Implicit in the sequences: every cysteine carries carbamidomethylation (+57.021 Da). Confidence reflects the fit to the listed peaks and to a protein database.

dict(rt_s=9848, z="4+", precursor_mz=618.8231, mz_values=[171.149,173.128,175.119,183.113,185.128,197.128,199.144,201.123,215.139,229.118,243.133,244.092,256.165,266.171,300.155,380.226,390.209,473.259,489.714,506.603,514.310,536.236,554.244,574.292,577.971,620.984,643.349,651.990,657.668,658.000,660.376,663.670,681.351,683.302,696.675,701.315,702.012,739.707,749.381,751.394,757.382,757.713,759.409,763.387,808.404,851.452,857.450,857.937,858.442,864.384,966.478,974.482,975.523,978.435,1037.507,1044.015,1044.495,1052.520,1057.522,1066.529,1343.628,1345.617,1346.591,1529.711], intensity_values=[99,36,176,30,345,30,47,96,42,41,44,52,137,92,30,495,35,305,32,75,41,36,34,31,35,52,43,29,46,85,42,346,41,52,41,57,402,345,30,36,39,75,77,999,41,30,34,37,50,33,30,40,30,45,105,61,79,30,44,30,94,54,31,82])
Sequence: AIALDQEVDRLTSDADVESLRR (99%)
Modified residues: none
Formula: C102H174N32O39
Theoretical neutral mass: 2471.2616 Da
Bond coverage: 14 of 21
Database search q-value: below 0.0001
Protein match: Kinectin 1 (ktn1, E7F049)
Residues: 1081-1102
Neutral mass: 2471.263 Da
Residues whose order the peaks leave open: A1-I2, V8-D9, L11-T12, S13-D14, A15-D16, S19-R21
Peak identities: {"y_20+++": 763.387, "y_6++": 380.226, "y_18+++": 702.012, "y_17+++": 663.670, "b_2": 185.128, "y_19+++": 739.707, "y_8++": 473.259, "y_1": 175.119, "b_3": 256.165, "internal SL": 201.123, "y_4++": 266.171, "y_13++": 759.409, "y_13+++": 506.603, "internal DQ": 244.092, "y_16+++": 620.984, "y_15-NH3++ isotope": 858.442, "y_5-NH3": 643.349, "internal LT": 215.139, "y_5": 660.376, "y_4-NH3": 514.310, "internal LD": 229.118, "y_12++": 681.351, "y_14-NH3++": 808.404, "y_15-NH3++": 857.937, "internal SL-CO": 173.128, "y_15+++": 577.971, "y_7-NH3": 857.450, "y_10++": 574.292, "y_18++": 1052.520, "internal SL-H2O": 183.113, "internal LT-H2O": 197.128, "internal ALD": 300.155}

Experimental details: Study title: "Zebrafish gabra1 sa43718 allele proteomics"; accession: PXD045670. The sample under study is from Danio rerio. Proteomics of whole brain homogenates from zebrafish larvae carrying the gabra1 sa43718 nonsense allele compared with wildtype siblings. Pools of nine brains per genotype with two biological replicates were analysed to find proteins with abnormal expression after loss of gabra1 function. Conditions of this sample: material: whole brain homogenate. Peptides were generated by digestion with trypsin. MS/MS acquired on Q Exactive.